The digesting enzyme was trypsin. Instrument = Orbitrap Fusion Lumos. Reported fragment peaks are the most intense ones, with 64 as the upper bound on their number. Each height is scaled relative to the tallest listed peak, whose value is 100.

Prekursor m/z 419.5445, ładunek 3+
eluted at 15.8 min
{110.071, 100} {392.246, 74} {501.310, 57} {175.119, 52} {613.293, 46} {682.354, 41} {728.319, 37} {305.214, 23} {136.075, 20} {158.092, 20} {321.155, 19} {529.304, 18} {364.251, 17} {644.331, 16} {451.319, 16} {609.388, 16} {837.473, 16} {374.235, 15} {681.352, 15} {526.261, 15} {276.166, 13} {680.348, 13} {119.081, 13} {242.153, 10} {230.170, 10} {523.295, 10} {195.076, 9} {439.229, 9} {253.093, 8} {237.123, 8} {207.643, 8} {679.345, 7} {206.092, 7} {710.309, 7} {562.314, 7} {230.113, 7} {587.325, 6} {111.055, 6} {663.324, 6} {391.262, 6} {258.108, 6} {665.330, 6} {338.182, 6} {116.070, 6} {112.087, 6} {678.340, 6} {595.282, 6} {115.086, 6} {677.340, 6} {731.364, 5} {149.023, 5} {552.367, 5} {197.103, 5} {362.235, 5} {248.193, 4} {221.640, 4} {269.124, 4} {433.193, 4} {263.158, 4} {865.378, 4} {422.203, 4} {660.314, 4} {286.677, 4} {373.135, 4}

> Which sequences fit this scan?
(tmtpro)-SHDSSTYR
Confidence: high
Lower-ranked matches: none close

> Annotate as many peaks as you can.
m/z 175.119: y(1)
m/z 338.182: y(2)
m/z 439.229: y(3)
m/z 526.261: y(4)
m/z 613.293: y(5)
m/z 728.319: y(6)
m/z 865.378: y(7)
m/z 433.193: y(7)^2
m/z 392.246: b(1)
m/z 529.304: b(2)
m/z 644.331: b(3)
m/z 731.364: b(4)
m/z 158.092: y(1)-17
m/z 321.155: y(2)-17
m/z 422.203: y(3)-17
m/z 595.282: y(5)-18
m/z 710.309: y(6)-18
m/z 364.251: a(1)
m/z 501.310: a(2)
m/z 253.093: internal HD
m/z 110.071: imm H
m/z 112.087: imm R-17
m/z 136.075: imm Y
m/z 305.214: cleaved tag

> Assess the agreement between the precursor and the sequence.
Using the theoretical m/z of 419.5445, one obtains an error of -0.1 ppm.

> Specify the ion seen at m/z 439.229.
The ion at m/z 439.229 is y(3), corresponding to the last 3 residues (TYR), charge 1+.